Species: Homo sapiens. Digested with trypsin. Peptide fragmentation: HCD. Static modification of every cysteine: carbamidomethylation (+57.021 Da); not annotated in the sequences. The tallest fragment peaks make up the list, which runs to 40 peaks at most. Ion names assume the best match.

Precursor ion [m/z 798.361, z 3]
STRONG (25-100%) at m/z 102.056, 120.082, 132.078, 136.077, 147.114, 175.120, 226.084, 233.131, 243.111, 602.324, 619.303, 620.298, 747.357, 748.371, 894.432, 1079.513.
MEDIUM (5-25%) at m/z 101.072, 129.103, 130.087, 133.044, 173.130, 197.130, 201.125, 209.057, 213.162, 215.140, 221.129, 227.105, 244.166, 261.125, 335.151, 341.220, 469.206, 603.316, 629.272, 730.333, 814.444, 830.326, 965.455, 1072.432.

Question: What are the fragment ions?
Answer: [(175.120, "y1"), (335.151, "y2"), (619.303, "y5"), (747.357, "y6"), (894.432, "y7"), (1079.513, "y9"), (243.111, "b2"), (469.206, "b4"), (1072.432, "b9"), (730.333, "y6-NH3"), (226.084, "b2-NH3"), (227.105, "internal PE"), (101.072, "imm(Q)"), (102.056, "imm(E)"), (120.082, "imm(F)"), (133.044, "imm(C(cam))")]

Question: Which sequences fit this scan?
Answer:
1) NQPEPTM[+15.9949]EEIENAFQGNLCR (99%)

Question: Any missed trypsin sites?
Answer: No.

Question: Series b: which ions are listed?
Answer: b2, b4 and b9.